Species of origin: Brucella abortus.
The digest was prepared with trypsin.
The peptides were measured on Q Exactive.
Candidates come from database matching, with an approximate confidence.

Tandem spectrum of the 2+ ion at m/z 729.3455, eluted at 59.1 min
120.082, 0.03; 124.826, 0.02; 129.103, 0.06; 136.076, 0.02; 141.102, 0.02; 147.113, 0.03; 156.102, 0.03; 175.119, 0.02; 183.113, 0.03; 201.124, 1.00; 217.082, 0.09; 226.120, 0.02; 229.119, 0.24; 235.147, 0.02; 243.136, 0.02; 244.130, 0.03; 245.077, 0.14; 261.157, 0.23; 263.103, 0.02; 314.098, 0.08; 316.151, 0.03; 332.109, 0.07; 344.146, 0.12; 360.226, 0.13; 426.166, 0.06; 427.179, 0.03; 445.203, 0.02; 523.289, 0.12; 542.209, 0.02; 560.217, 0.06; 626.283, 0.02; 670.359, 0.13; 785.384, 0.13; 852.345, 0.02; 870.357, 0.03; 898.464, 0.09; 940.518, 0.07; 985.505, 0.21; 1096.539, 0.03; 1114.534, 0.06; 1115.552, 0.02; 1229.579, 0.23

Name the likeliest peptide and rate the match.
DIDESLDFYVNK, probability 99%

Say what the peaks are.
147.113  y1
261.157  y2
360.226  y3
523.289  y4
670.359  y5
785.384  y6
898.464  y7
985.505  y8
1114.534  y9
1229.579  y10
229.119  b2
344.146  b3
560.217  b5
129.103  y1-H2O
244.130  y2-NH3
1096.539  y9-H2O
542.209  b5-H2O
201.124  a2
316.151  a3
217.082  int(ES)
245.077  int(DE)
263.103  int(DF)
314.098  int(DES-H2O)
332.109  int(DES)
426.166  int(DFY)
120.082  Imm-F
136.076  Imm-Y

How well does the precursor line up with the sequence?
The calculated m/z is 729.3434, so the error is +2.9 ppm.

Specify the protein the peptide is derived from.
Aldoketomutase (gloA, Q57CM6), residues 12 to 23.

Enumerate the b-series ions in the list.
b2, b3 and b5.